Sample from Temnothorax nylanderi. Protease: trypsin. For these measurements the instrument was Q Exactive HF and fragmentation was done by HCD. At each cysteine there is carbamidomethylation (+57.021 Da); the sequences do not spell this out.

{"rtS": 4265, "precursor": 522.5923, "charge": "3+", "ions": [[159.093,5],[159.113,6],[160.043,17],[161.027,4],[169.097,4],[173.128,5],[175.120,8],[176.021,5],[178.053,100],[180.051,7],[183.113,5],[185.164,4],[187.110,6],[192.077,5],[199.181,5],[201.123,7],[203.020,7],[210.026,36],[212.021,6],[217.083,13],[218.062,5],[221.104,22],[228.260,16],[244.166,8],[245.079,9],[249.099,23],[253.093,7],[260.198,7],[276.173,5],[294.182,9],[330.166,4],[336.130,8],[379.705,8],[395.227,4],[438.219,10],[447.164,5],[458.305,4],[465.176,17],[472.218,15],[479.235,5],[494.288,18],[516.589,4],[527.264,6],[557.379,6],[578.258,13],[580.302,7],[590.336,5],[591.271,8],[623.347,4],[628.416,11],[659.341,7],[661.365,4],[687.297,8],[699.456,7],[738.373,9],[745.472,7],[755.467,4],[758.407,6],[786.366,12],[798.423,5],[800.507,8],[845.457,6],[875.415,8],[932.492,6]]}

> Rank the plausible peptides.
- (-17.03)-QHSELIHDVETFK, 99%

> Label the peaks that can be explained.
y2 +FK = 294.182; y3 +T = 395.227; y5 +VE = 623.347; y6 +D = 738.373; y7 +H = 875.415; y7 2+ = 438.219; y11 2+ = 659.341; b2 +(-17.03)-QH = 249.099; b3 +S = 336.130; b4 +E = 465.176; b5 +L = 578.258; b8 2+ +IHD = 472.218; y2-H2O = 276.173; b4-H2O = 447.164; a2 = 221.104; p-H2O 3+ = 516.589; internal SEL = 330.166